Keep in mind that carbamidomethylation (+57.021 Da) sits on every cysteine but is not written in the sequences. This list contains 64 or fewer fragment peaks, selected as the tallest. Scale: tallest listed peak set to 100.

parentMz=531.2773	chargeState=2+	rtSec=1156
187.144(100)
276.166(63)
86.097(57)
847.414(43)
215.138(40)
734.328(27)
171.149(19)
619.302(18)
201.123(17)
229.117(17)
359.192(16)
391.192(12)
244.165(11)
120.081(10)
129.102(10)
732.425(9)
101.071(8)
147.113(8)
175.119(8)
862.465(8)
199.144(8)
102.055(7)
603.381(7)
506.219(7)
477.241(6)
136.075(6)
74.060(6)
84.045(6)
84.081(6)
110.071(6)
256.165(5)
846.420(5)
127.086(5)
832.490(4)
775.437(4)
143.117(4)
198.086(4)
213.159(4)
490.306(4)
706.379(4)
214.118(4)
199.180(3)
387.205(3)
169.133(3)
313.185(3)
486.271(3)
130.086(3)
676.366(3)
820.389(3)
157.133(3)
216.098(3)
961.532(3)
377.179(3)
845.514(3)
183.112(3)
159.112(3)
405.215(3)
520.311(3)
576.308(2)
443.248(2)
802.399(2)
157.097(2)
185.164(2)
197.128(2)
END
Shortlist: {"TLLDIDN(deam)TR": "99%"}
Elemental formula: C44H76N12O18
Intensity explained: 62%
Peak annotations:
ion	m/z
a2	187.144
y2	276.166
immonium L/I	86.097
y7	847.414
b2	215.138
y6	734.328
y5	619.302
internal LD-28	201.123
internal LD	229.117
y3	391.192
y1	175.119
y4	506.219
a1	74.060
b4	443.248
b2-18	197.128

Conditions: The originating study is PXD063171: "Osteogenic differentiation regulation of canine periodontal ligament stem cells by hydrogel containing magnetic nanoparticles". Species: Canis lupus lupus. The digest was prepared with trypsin. For these measurements the instrument was Q Exactive.